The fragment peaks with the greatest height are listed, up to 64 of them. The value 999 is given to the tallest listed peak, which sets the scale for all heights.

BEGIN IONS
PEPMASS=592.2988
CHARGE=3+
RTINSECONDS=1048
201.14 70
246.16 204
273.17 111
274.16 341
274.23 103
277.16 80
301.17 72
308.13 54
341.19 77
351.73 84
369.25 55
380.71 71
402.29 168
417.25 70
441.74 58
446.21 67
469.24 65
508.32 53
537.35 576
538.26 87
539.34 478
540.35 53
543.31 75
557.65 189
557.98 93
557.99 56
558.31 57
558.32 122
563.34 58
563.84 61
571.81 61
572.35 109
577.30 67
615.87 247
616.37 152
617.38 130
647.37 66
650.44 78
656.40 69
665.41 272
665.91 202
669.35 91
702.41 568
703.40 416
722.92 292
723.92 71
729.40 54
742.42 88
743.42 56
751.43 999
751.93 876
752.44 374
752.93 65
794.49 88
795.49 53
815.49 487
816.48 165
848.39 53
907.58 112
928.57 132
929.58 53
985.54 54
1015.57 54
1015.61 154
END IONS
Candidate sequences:
1. SWGDVSQSLIYHQVR (99%)
PTMs: none; Monoisotopic mass: 1773.8798 Da; Mass error: -3.0 ppm; Share of listed intensity explained: 55%; Bond coverage: 10 of 14; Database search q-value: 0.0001; Source protein: Vacuolar cation-chloride cotransporter 1 (VHC1, P38329); Stretches of unproven order: S1-G3, Q13-R15
Matched peaks:
751.43  y13++ or b13++
537.35  b10++
702.41  y5
815.49  y6
539.34  y4
274.16  b2 or y2
722.92  y12++
665.41  y11++
615.87  y10++
246.16  a2
402.29  y3
816.48  y6 isotope
1015.61  y8
928.57  y7
273.17  b5++
572.35  y9++
351.73  y5++
380.71  b7++
656.40  y11-H2O++
446.21  b4
508.32  y8++
540.35  y4 isotope
929.58  y7 isotope

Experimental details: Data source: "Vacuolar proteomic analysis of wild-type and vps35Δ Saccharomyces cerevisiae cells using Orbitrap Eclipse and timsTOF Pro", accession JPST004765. Sampled organism(s): Saccharomyces cerevisiae. Sample details: strain: BY4741; material: isolated vacuoles; genotype: vps35 deletion; time: stationary phase. Digestion enzyme: trypsin. Fragment m/z values are accurate only to about 0.5.